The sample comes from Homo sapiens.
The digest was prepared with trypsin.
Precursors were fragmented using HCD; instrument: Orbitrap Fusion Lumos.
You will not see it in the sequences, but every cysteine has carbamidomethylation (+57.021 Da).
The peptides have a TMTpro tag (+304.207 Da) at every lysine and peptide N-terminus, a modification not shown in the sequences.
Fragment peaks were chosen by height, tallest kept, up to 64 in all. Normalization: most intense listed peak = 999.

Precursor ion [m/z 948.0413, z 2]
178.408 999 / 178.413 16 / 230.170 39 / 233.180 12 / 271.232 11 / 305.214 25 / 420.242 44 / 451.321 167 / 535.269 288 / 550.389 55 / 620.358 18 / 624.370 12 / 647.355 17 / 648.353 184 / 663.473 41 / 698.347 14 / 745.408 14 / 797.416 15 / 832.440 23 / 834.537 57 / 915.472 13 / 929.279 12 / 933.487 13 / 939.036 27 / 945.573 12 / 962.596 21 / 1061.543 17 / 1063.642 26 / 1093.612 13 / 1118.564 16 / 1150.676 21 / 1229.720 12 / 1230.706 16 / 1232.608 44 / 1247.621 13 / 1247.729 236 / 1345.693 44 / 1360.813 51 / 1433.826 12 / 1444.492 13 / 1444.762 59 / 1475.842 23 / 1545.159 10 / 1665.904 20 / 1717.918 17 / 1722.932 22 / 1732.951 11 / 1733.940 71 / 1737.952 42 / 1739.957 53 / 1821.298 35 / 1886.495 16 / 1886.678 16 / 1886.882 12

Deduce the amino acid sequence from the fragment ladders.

Precursor at m/z 948.0413 and 2+, hence neutral mass 1894.068 Da.

y ladder from the C-terminus, baseline water + proton = 19.018:
y1 451.321: +432.303 = K(+304.21)
y2 550.389: +99.068 = V
y3 663.473: +113.084 = L/I
y5 834.537: +171.064 = a gap that could be G + N
y6 962.596: +128.059 = Q
y7 1063.642: +101.046 = T
y8 1150.676: +87.034 = S
y9 1247.729: +97.053 = P
y10 1360.813: +113.084 = L/I
y11 1475.842: +115.029 = D
End of the y ladder to MH+: 419.23 = D with the terminal +304.21

b-ion series, N-terminus onward, starting at 1.007 (a proton):
b1 420.242: +419.235 = D with the terminal +304.21
b2 535.269: +115.027 = D
b3 648.353: +113.084 = L/I
b4 745.408: +97.055 = P
b5 832.440: +87.032 = S
b6 933.487: +101.047 = T
b7 1061.543: +128.056 = Q
b8 1118.564: +57.021 = G
b9 1232.608: +114.044 = N
b10 1345.693: +113.085 = L/I
b11 1444.762: +99.069 = V
What remains between the final b ion and the whole peptide (MH+, less water)? 432.30 = K(+304.21)

Calculated mass 1894.066 Da; matched peptide DDIPSTQGNLVK. The ladders do not distinguish L from I.

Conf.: very strong
Fragment annotation: {"y1": 451.32, "y2": 550.39, "y3": 663.47, "y5": 834.54, "y6": 962.60, "y7": 1063.64, "y8": 1150.68, "y9": 1247.73, "y9++": 624.37, "y10": 1360.81, "y11": 1475.84, "b1": 420.24, "b2": 535.27, "b3": 648.35, "b4": 745.41, "b5": 832.44, "b6": 933.49, "b7": 1061.54, "b8": 1118.56, "b9": 1232.61, "b10": 1345.69, "b11": 1444.76, "y6-NH3": 945.57, "y9-H2O": 1229.72, "y9-NH3": 1230.71, "b6-H2O": 915.47, "a3": 620.36, "p-H2O++": 939.04, "cleaved tag": 305.21}